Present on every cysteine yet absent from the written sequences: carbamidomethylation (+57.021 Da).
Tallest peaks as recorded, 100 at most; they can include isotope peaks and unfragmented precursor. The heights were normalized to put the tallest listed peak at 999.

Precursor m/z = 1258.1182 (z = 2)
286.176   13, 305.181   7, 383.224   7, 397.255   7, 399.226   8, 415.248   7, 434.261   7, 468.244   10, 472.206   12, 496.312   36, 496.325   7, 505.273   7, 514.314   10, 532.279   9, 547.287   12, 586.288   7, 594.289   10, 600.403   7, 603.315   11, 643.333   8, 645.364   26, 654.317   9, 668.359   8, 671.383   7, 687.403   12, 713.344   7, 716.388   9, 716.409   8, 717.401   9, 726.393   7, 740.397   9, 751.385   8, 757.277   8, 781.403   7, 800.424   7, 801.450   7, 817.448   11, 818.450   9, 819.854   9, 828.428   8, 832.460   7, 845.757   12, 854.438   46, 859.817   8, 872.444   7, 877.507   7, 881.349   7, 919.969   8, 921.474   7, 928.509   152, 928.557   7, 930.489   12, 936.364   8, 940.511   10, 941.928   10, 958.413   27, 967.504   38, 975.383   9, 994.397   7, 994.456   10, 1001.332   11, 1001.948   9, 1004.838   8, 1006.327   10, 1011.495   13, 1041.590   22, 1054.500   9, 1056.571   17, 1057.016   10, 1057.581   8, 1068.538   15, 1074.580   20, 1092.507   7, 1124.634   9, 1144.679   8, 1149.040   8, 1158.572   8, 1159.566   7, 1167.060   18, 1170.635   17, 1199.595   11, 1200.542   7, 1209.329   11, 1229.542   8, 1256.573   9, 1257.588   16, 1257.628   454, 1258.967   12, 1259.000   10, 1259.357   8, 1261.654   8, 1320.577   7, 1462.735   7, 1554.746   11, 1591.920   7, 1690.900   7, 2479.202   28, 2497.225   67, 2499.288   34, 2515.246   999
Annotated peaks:
- 305.181: y3+
- 468.244: y4+
- 645.364: b6+
- 716.409: b7+
- 817.448: b8+
- 818.450: b8+ iso1
- 958.413: y9+
- 1056.571: b11-H2O+
- 1057.581: b11-H2O+ iso1
- 1074.580: b11+
- 1554.746: y16+
- 2515.246: precursor+
Peptide candidates:
#1 LAFVDVATGSLGQGLGAACGMAYTGK [0.60]
#2 another sequence or form [0.40]
Precursor neutral mass: 2514.222 Da

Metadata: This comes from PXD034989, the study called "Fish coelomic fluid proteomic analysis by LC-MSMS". The proteins were cleaved with trypsin. Run on timsTOF Pro.